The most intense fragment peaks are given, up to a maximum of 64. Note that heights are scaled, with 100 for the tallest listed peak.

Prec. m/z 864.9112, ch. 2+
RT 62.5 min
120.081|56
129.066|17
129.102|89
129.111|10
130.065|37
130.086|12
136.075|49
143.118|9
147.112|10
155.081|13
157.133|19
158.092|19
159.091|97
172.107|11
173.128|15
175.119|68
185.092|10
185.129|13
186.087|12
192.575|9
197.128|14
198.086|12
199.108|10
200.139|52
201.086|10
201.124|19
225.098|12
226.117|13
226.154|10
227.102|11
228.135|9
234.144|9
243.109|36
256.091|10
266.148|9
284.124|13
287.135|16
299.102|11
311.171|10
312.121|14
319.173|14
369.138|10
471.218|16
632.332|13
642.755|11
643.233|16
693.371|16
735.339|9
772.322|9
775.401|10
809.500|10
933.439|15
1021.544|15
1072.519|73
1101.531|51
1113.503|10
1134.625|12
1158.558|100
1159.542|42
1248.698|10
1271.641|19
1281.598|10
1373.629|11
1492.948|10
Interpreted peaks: y1-NH3 = 158.092, Imm-W = 159.091, y1 = 175.119, int. GPA = 226.117, b3-H2O = 312.121, b4-H2O = 369.138, y5 = 632.332, y7 = 933.439, y9 = 1101.531, y10 = 1158.558, y11 = 1271.641
Top hit: EEAGALGPAWDESQLR
Chance of being right: 90%
Mods: none
Calculated mass: 1727.8115 Da
Error: -2.1 ppm
Intensity explained: 30%
Cleavages seen: 6 of 15
Observed mass: 1727.808 Da
Residues the ladder does not order: E1-A5, P8-A9, W10-D11, E12-L15

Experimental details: organism=Homo sapiens. Cells lysed in urea/thiourea/CHAPS buffer, proteins stacked in acrylamide gel, in-gel trypsin digestion; label-free LC-MS on Ultimate 3000 RSLC with 2 h gradient and Q Exactive Plus, data-dependent top10; MaxQuant LFQ. Conditions of this sample: strain: RT-112; material: cultured cells; genotype: HDAC5 overexpression (lentiviral); health: urothelial carcinoma; medium: DMEM GlutaMAX with 10% fetal calf serum. The proteins were cleaved with trypsin. The fragmentation method was HCD.